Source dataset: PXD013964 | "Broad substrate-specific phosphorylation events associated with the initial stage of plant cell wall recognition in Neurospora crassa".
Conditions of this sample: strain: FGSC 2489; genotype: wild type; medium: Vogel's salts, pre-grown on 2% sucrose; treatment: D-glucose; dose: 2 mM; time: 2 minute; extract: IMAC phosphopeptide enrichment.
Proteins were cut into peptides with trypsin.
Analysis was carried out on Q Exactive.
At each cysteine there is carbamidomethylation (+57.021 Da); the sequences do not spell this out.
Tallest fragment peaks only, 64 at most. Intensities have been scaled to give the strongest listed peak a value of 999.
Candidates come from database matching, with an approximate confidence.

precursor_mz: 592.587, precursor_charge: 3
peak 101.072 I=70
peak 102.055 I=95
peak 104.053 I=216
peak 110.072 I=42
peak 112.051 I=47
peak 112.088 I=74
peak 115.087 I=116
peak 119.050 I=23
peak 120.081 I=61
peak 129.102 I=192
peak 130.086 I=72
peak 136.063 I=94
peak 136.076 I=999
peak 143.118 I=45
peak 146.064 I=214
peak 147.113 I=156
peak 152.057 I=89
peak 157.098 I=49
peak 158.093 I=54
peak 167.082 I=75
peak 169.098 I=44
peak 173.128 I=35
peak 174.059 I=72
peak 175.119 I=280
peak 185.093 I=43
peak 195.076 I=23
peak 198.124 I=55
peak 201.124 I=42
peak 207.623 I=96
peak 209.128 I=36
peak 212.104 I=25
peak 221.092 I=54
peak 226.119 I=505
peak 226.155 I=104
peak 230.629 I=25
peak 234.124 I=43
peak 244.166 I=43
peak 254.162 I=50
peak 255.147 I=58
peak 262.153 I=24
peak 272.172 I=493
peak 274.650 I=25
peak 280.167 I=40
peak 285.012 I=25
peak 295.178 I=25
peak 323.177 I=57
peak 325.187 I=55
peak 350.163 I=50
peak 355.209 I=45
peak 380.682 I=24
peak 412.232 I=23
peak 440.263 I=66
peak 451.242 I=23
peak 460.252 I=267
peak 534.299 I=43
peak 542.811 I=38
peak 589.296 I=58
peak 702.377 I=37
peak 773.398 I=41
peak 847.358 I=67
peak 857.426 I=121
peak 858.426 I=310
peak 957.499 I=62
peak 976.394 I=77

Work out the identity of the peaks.
E immonium	102.055
R-NH3 immonium	112.088
Y immonium	136.076
y1-NH3	158.093
y1	175.119
y4 2+	230.629
y2	262.153
b4 2+	274.650
y4	460.252
y5	589.296
y6	702.377
b7-H3PO4	847.358
b8-H3PO4	976.394

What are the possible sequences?
YRDLDS[Phospho]DELEPTSR
Assignment confidence: 99%

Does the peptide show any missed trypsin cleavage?
The missed-cleavage count is 1, with no cut after R2.

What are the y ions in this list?
y1, y2, y4, y5 and y6.

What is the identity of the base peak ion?
You are looking at Y immonium at m/z 136.076, which corresponds to the immonium ion of tyrosine.